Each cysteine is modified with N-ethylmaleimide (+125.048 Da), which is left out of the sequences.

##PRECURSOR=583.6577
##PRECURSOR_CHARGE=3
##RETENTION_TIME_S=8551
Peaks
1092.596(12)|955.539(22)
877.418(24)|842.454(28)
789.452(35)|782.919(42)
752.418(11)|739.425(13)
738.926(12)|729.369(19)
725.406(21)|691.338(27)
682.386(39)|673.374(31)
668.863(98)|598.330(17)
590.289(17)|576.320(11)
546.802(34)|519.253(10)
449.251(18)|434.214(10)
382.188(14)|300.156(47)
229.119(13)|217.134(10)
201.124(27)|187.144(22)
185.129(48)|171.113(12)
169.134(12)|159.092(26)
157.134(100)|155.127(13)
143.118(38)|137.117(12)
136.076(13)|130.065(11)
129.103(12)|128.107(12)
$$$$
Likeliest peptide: ALDIPFHLLMGSAVEK[Label:13C(6)15N(2)], probability 99%
PTMs: a heavy SILAC label on K16 | Mass error: +5.2 ppm | Explained intensity: 63% | Cleavages seen: 9 of 15 | Observed mass: 1747.951 Da
Fragment assignments: 137.12 y_1-H2O, 143.12 AV-CO internal, 155.13 y_1, 157.13 a_2, 171.11 AV internal, 185.13 b_2, 201.12 LD-CO internal, 229.12 LD internal, 300.16 b_3, 382.19 PFH internal, 546.80 y_10(2+), 576.32 b_10(2+), 598.33 y_6, 668.86 y_12(2+), 725.41 y_13(2+), 729.37 y_7, 782.92 y_14(2+), 842.45 y_8, 955.54 y_9, 1092.60 y_10

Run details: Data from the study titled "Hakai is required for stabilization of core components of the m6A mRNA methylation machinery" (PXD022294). Biological source: Drosophila melanogaster. Experimental condition: strain: S2R+; material: cells; silac mix: Hakai knockdown (heavy) vs lacZ control knockdown (light), forward. The proteins had been digested by trypsin. MS/MS on Q Exactive Plus, fragmentation by HCD.